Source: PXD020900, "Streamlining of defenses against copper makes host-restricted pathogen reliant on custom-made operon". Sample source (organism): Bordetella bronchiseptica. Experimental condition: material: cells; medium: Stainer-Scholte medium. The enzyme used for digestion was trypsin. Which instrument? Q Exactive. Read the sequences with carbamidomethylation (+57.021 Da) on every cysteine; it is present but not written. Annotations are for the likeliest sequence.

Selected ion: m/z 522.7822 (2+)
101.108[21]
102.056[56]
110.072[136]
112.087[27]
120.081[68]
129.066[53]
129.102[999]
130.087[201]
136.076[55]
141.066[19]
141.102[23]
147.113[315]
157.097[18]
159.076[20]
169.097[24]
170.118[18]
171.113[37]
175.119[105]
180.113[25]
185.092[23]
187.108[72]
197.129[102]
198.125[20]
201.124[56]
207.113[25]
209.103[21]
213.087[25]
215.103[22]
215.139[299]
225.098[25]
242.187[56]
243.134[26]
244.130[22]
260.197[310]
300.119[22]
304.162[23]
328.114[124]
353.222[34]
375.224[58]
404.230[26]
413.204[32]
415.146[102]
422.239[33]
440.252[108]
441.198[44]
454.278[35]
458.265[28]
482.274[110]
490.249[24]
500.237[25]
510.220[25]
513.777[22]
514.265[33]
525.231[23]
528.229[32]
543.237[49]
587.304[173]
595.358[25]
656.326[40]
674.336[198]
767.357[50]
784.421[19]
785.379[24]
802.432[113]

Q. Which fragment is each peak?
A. 129.102 y1-H2O; 147.113 y1; 260.197 y2; 215.139 a2; 130.087 y1-NH3; 674.336 y6; 587.304 y5; 328.114 internal PDD; 802.432 y7; 440.252 b4-H2O; 415.146 internal SPDD; 375.224 y3; 102.056 a1; 242.187 y2-H2O; 767.357 b7-H2O; 441.198 internal PDDL; 656.326 y6-H2O; 353.222 b3-H2O; 514.265 parent-NH3²⁺; 458.265 b4; 243.134 b2; 213.087 internal PD; 490.249 y4; 185.092 internal SP; 300.119 internal SPD; 513.777 parent-H2O²⁺; 101.108 imm. K; 784.421 y7-H2O; 157.097 internal SP-CO

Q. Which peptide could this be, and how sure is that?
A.
  EIKSPDDLK (prob. 0.99)

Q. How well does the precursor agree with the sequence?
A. The m/z should be 522.7822 in theory, so the error is 0.0 ppm.

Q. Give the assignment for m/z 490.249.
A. m/z 490.249 = y4; the last 4 residues (DDLK), charge 1+.